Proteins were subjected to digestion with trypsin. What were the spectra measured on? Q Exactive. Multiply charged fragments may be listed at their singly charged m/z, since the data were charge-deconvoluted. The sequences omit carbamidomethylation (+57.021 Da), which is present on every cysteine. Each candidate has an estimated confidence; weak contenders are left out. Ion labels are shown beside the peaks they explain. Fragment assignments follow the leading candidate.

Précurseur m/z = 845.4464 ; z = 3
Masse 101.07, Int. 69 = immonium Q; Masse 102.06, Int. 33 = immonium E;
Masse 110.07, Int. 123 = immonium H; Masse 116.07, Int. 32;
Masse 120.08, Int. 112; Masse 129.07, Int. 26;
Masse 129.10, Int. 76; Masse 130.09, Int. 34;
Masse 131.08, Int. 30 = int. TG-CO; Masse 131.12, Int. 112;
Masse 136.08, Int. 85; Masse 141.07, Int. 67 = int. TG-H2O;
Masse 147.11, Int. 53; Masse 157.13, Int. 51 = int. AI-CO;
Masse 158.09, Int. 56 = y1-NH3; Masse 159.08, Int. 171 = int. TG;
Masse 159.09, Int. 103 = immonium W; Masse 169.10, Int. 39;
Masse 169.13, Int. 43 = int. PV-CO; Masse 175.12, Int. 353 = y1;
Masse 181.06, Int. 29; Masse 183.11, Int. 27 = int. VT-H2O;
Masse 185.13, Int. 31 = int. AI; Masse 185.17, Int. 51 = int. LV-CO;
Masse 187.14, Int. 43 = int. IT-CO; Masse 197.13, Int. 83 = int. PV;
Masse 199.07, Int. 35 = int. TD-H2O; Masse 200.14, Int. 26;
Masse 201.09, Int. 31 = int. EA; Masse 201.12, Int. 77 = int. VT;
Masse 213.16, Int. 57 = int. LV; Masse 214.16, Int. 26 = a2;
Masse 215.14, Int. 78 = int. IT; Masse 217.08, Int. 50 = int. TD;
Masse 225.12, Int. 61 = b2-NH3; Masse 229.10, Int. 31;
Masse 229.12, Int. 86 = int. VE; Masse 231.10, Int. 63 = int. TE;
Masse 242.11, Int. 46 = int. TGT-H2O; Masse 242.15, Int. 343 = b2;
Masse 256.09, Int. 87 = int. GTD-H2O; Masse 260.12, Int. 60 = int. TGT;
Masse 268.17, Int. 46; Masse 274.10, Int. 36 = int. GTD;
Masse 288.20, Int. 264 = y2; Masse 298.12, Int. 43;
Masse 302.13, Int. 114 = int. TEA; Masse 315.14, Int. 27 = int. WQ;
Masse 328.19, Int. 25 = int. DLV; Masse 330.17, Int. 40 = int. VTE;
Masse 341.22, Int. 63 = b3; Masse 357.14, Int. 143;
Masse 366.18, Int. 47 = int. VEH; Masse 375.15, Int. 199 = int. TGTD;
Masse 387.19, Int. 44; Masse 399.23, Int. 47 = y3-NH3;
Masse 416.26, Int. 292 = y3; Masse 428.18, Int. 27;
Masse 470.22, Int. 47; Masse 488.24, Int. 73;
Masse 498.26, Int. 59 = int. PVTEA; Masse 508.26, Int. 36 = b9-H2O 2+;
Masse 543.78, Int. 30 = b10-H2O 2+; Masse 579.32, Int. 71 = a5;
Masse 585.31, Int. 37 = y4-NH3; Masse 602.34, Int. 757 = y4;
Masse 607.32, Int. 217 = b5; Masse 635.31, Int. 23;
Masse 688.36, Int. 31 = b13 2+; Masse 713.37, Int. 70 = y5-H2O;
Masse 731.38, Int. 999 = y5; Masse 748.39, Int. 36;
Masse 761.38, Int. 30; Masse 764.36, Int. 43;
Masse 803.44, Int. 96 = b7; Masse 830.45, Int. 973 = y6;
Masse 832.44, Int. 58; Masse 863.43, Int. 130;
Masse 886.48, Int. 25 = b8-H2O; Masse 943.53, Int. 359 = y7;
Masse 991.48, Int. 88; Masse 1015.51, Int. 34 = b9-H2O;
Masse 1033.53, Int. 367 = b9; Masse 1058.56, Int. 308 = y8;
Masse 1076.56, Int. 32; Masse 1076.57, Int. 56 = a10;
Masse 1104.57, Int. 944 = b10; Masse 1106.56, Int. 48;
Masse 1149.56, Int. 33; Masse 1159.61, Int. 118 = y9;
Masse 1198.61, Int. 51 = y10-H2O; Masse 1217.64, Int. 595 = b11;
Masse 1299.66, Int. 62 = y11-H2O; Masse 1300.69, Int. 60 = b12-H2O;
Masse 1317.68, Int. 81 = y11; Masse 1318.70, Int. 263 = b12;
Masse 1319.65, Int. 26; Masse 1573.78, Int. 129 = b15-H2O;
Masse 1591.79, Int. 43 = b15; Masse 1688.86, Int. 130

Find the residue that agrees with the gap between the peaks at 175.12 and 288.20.
The separation is 113.08, consistent with leucine or isoleucine (L/I) at residue mass 113.08.

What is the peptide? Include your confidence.
LQVEHPVTEAITGTDLVEWQLR (confident)

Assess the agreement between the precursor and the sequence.
m/z (calc) = 845.4465; error = -0.1 ppm.